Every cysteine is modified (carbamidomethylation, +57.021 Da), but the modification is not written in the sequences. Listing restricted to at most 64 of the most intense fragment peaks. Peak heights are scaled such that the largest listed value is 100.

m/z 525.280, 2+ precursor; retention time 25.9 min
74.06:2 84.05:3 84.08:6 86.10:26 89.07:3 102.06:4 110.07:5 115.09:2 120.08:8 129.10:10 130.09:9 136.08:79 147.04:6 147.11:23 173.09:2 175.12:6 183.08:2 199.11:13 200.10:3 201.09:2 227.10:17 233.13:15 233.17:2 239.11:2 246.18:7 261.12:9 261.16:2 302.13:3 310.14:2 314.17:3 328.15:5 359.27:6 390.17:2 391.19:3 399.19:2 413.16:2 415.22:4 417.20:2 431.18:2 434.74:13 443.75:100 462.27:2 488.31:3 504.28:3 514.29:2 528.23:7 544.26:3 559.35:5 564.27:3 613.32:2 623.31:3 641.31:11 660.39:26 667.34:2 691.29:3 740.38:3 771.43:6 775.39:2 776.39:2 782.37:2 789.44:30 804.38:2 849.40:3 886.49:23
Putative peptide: YPETAELVK
Match confidence: near certain, 99%
Backbone bonds with an ion: 8 of 8
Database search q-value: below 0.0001
Protein: Pyruvate dehydrogenase E1 component (aceE, A0A6L9JKQ6)
Location: 342-350
Protein's organism: Photorhabdus laumondii
Order taken from the database: none
Fragment annotation: 74.06 (imm T); 84.05 (imm E-H2O); 84.08 (imm K-NH3); 86.10 (imm L/I); 102.06 (imm E); 129.10 (y1-H2O); 130.09 (y1-NH3); 136.08 (imm Y); 147.11 (y1); 173.09 (int TA); 183.08 (int AE-H2O); 199.11 (int PE-CO); 201.09 (int AE); 227.10 (int PE); 233.13 (a2); 246.18 (y2); 261.12 (b2); 302.13 (int ETA); 310.14 (int PET-H2O); 314.17 (int AEL); 328.15 (int PET); 359.27 (y3); 390.17 (b3); 399.19 (int PETA); 415.22 (int TAEL); 431.18 (int ETAE); 434.74 (y8-H2O²⁺); 443.75 (y8²⁺); 488.31 (y4); 528.23 (int PETAE); 559.35 (y5); 641.31 (int PETAEL); 660.39 (y6); 691.29 (b6); 771.43 (y7-H2O); 776.39 (a7); 789.44 (y7); 804.38 (b7); 886.49 (y8)

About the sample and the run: The sample comes from Photorhabdus laumondii. Digest: trypsin. Recorded on Q Exactive.